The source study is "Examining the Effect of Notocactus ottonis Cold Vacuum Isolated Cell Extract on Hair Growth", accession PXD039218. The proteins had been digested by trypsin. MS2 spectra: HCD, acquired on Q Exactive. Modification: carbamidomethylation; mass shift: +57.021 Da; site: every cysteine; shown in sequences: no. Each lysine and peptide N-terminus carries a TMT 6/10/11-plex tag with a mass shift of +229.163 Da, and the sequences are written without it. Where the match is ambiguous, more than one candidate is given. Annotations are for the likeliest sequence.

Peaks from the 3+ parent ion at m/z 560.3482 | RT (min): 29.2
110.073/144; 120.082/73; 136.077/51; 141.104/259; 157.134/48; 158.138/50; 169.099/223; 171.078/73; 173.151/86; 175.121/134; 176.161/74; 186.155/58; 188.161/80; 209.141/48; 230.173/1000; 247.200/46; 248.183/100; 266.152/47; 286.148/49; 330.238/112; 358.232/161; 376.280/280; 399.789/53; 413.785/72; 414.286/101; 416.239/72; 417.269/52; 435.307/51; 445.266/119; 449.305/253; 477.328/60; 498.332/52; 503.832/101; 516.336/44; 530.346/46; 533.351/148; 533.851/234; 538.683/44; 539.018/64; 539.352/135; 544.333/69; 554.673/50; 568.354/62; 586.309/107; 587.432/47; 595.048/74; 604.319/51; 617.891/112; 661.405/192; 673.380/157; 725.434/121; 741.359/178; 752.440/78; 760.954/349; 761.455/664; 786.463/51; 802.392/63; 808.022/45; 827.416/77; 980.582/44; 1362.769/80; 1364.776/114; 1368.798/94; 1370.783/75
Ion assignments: 230.173 -> cleaved tag | 330.238 -> a1 | 358.232 -> b1 | 376.280 -> y1 | 417.269 -> a2 | 445.266 -> b2 | 503.832 -> y4(2+) | 516.336 -> a3 | 544.333 -> b3 | 554.673 -> p-NH3(3+) | 568.354 -> y5(2+) | 617.891 -> y6(2+) | 661.405 -> y7(2+) | 673.380 -> b4 | 786.463 -> b5
Sequence: QSVELCKK
Confidence in the match: 99%
Mods: only the fixed ones
Formula: C65[13C]12H134N15[15N]3O20S
Theoretical neutral mass: 1678.0056 Da